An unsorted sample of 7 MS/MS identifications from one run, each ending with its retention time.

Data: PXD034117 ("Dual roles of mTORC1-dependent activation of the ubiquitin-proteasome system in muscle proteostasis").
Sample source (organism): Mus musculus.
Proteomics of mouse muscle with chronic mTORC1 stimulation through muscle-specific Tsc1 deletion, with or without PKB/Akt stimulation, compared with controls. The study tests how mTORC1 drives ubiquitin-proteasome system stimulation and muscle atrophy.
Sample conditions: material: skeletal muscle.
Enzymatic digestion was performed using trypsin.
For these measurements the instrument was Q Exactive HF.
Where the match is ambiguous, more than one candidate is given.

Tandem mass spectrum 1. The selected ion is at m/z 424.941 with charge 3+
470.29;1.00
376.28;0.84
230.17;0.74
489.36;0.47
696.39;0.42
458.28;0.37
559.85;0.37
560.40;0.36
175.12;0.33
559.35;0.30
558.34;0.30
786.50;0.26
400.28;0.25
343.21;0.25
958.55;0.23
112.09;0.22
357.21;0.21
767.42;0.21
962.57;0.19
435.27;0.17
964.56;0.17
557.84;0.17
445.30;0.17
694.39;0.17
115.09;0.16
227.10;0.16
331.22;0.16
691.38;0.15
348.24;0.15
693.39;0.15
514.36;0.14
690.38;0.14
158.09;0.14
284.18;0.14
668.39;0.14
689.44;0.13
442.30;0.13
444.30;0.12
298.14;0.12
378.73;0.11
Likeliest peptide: [TMT6plex]-TRPEALK[TMT6plex]
Estimated confidence: 99%
Fragment matches: {"imm(R-NH3)": 112.09, "int. PE": 227.10, "tag ion": 230.17, "b3-NH3 2+": 284.18, "int. PEA": 298.14, "b1": 331.22, "b4 2+": 357.21, "y1": 376.28, "b2-NH3": 470.29, "y2": 489.36, "y3": 560.40, "y4": 689.44, "b4-NH3": 696.39, "b5-NH3": 767.42, "y5": 786.50}
Retention time: 23.9 min

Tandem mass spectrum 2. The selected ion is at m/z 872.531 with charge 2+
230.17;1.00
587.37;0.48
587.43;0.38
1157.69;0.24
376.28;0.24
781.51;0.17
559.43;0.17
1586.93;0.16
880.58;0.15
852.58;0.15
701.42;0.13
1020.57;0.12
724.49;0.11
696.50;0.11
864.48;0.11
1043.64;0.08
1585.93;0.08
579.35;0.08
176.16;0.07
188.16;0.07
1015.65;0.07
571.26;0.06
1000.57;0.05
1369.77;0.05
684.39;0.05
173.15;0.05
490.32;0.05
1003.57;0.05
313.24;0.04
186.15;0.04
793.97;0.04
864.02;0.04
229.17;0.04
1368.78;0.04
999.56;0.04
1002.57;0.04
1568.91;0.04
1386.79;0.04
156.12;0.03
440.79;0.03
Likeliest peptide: [TMT6plex]-K[TMT6plex]HGVYNPNK[TMT6plex]
Estimated confidence: 99%
Fragment matches: {"tag ion": 230.17, "y1": 376.28, "b4 2+": 440.79, "y2": 490.32, "a1": 559.43, "b6 2+": 579.35, "y3": 587.37, "b1": 587.43, "y4-NH3": 684.39, "a2": 696.50, "y4": 701.42, "b2": 724.49, "b3": 781.51, "a4": 852.58, "precursor-NH3 2+": 864.02, "y5": 864.48, "b4": 880.58, "a5": 1015.65, "y7": 1020.57, "b5": 1043.64, "b6": 1157.69, "b8": 1368.78, "b8 isotope": 1369.77}
Retention time: 21.9 min

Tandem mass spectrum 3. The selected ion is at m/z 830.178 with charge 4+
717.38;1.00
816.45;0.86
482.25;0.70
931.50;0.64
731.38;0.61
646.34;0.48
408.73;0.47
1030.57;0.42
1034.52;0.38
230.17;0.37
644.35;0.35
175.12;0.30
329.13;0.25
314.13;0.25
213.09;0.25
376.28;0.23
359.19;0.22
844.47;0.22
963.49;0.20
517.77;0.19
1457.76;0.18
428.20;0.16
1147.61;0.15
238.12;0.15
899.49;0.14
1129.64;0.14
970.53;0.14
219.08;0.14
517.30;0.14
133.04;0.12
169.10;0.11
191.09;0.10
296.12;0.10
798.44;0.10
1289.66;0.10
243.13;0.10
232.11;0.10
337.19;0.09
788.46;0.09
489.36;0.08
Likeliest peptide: [TMT6plex]-MGVEAVM[Oxidation]ALLEGTPDTPAC[Carbamidomethyl]VVSLSGNQAVR
Estimated confidence: 99%
Fragment matches: {"imm(C(cam))": 133.04, "int. PA": 169.10, "y1": 175.12, "int. M[Oxidation]A-CO": 191.09, "int. PD": 213.09, "int. M[Oxidation]A": 219.08, "tag ion": 230.17, "int. LE": 243.13, "int. TPD-H2O": 296.12, "int. TPD": 314.13, "int. PAC[Carbamidomethyl]": 329.13, "int. PAC[Carbamidomethyl]V": 428.20, "b3": 517.30, "y6": 644.35, "b4": 646.34, "b5": 717.38, "y7": 731.38, "a6": 788.46, "b6-H2O": 798.44, "b6": 816.45, "y8": 844.47, "b7-CH4SO": 899.49, "y9": 931.50, "b7": 963.49, "b8-CH4SO": 970.53, "y10": 1030.57, "b8": 1034.52, "y11": 1129.64, "b9": 1147.61, "y12": 1289.66, "y14": 1457.76}
Retention time: 91.0 min

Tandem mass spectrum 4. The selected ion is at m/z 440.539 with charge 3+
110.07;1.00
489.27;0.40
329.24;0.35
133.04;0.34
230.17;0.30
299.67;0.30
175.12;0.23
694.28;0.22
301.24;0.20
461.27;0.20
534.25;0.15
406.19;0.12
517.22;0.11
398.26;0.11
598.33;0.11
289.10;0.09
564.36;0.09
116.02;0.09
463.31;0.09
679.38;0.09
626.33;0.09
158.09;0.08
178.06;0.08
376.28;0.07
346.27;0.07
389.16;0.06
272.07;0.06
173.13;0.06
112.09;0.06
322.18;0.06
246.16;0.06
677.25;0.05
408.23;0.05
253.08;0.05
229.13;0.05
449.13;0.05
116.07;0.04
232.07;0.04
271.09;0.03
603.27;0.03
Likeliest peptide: [TMT6plex]-VC[Carbamidomethyl]HC[Carbamidomethyl]QC[Carbamidomethyl]AR
Estimated confidence: 99%
Fragment matches: {"imm(H)": 110.07, "imm(R-NH3)": 112.09, "imm(C(cam))": 133.04, "y1-NH3": 158.09, "y1": 175.12, "y2-NH3": 229.13, "tag ion": 230.17, "int. C[Carbamidomethyl]A": 232.07, "y2": 246.16, "int. C[Carbamidomethyl]Q": 289.10, "a1": 301.24, "b1": 329.24, "y3-NH3": 389.16, "y3": 406.19, "int. C[Carbamidomethyl]QC[Carbamidomethyl]": 449.13, "a2": 461.27, "b2": 489.27, "y4-NH3": 517.22, "y4": 534.25, "a3": 598.33, "b3": 626.33, "y5-NH3": 677.25, "y5": 694.28}
Retention time: 15.0 min

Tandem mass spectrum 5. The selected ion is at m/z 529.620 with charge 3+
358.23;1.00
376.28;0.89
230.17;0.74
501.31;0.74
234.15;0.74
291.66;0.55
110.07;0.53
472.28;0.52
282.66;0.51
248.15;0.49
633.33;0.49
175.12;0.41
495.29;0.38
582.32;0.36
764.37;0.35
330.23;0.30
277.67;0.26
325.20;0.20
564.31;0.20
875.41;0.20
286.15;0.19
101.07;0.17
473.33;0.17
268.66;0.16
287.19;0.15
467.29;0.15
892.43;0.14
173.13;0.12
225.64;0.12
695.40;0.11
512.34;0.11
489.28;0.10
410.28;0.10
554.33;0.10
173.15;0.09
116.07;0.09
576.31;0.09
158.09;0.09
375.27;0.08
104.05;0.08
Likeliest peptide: [TMT6plex]-QHSLQMGSSVQR
Estimated confidence: 90%
Fragment matches: {"imm(Q)": 101.07, "imm(M)": 104.05, "imm(H)": 110.07, "y1-NH3": 158.09, "y1": 175.12, "tag ion": 230.17, "b2 2+": 248.15, "b3-H2O 2+": 282.66, "y2-NH3": 286.15, "b3 2+": 291.66, "a1": 330.23, "b1": 358.23, "a2": 467.29, "y4": 489.28, "b2": 495.29, "a3": 554.33, "b3-H2O": 564.31, "y5": 576.31, "b3": 582.32, "y6": 633.33, "b4": 695.40, "y7": 764.37, "y8-NH3": 875.41, "y8": 892.43}
Retention time: 21.8 min

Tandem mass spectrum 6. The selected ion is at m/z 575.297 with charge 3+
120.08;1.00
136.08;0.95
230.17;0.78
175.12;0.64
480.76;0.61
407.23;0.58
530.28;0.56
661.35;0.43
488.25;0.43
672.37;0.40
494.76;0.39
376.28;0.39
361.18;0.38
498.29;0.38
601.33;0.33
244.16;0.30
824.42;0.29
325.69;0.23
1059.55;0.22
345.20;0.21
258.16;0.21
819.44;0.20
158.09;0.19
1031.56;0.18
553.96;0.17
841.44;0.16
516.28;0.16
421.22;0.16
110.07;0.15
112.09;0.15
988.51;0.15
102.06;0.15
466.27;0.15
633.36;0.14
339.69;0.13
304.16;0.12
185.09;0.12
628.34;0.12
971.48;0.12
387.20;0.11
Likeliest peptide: [TMT6plex]-REYYFAITM[Oxidation]ER
Estimated confidence: 99%
Fragment matches: {"imm(E)": 102.06, "imm(R-NH3)": 112.09, "imm(F)": 120.08, "imm(Y)": 136.08, "y1-NH3": 158.09, "y1": 175.12, "tag ion": 230.17, "b2 2+": 258.16, "y2": 304.16, "b3 2+": 339.69, "y3-CH4SO": 387.20, "b4 2+": 421.22, "y4-CH4SO": 488.25, "b5 2+": 494.76, "b2-NH3": 498.29, "b6 2+": 530.28, "precursor-CH4SO 3+": 553.96, "y5-CH4SO": 601.33, "b8-H2O 2+": 628.34, "b3-NH3": 661.35, "y6-CH4SO": 672.37, "y7-CH4SO": 819.44, "b4-NH3": 824.42, "b4": 841.44, "b5-NH3": 971.48, "b5": 988.51, "a6": 1031.56, "b6": 1059.55}
Retention time: 44.2 min

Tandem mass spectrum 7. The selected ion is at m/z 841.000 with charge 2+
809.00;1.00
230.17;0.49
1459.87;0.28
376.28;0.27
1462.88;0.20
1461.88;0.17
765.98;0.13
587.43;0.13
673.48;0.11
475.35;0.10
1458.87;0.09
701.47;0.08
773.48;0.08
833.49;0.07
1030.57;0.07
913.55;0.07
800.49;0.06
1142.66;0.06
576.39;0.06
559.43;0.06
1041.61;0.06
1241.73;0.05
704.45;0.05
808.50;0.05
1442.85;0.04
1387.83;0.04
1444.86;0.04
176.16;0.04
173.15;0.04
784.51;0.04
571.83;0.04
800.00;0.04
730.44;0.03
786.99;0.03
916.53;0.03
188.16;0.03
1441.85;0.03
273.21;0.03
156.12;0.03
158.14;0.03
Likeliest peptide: [TMT6plex]-K[TMT6plex]NM[Oxidation]EQTVK[TMT6plex]
Estimated confidence: 99%
Fragment matches: {"tag ion": 230.17, "y1": 376.28, "y2": 475.35, "a1": 559.43, "y3": 576.39, "b1": 587.43, "a2": 673.48, "b2": 701.47, "y4": 704.45, "b3-CH4SO": 784.51, "precursor-CH4SO 2+": 809.00, "y5": 833.49, "b4-CH4SO": 913.55, "y6-CH4SO": 916.53, "y7-CH4SO": 1030.57, "b5-CH4SO": 1041.61, "b6-CH4SO": 1142.66, "b7-CH4SO": 1241.73}
Retention time: 21.5 min